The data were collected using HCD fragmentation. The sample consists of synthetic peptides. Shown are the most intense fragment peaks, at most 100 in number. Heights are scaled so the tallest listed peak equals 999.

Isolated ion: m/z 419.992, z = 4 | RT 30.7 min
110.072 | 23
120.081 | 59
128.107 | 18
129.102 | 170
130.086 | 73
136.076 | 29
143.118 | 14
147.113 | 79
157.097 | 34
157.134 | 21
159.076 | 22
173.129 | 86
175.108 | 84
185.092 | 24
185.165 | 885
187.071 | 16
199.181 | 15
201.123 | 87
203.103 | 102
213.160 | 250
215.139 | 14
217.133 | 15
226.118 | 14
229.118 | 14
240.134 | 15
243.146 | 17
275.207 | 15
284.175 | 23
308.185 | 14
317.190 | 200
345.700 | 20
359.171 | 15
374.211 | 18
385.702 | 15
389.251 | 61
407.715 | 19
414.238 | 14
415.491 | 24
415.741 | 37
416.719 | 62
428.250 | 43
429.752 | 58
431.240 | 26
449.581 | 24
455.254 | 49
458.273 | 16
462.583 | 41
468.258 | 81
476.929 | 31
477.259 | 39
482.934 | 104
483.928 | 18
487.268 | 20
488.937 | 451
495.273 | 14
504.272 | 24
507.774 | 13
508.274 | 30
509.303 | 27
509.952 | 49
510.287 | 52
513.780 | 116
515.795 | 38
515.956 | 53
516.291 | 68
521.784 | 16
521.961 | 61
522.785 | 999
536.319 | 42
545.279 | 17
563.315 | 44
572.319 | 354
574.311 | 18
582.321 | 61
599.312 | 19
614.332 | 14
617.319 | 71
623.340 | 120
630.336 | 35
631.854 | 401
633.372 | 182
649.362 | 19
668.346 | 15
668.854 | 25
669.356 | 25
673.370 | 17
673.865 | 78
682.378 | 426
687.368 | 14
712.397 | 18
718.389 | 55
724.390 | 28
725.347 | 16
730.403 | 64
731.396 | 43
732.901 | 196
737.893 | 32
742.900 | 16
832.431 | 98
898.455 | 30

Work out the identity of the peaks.
147.113: y1
275.207: y2
389.251: y3
536.319: y4
633.372: y5
317.190: y5^2
374.211: y6^2
504.272: y8^2
582.321: y9^2
631.854: y10^2
682.378: y11^2
455.254: y11^3
732.901: y12^2
488.937: y12^3
521.961: y13^3
213.160: b2
129.102: y1-H2O
130.086: y1-NH3
623.340: y10-NH3^2
673.370: y11-H2O^2
673.865: y11-NH3^2
724.390: y12-NH3^2
185.165: a2
415.491: precursor-H2O^4
173.129: VT-CO internal
175.108: TT-CO internal
185.092: TT-H2O internal
201.123: VT internal
203.103: TT internal
243.146: NK internal
359.171: NPF internal
458.273: TTVR internal
487.268: PFNK internal
516.291: VRPY internal
120.081: Imm-F
136.076: Imm-Y
415.741: precursor-H2O^4 iso1

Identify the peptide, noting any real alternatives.
  LVTTVRPYNPFNKK	near certain

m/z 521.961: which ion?
It is y13^3 at m/z 521.961: the last 13 residues (VTTVRPYNPFNKK), charge 3+.

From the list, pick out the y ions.
y1, y2, y3, y4, y5, y6, y8, y9, y10, y11, y12 and y13.

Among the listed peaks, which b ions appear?
b2.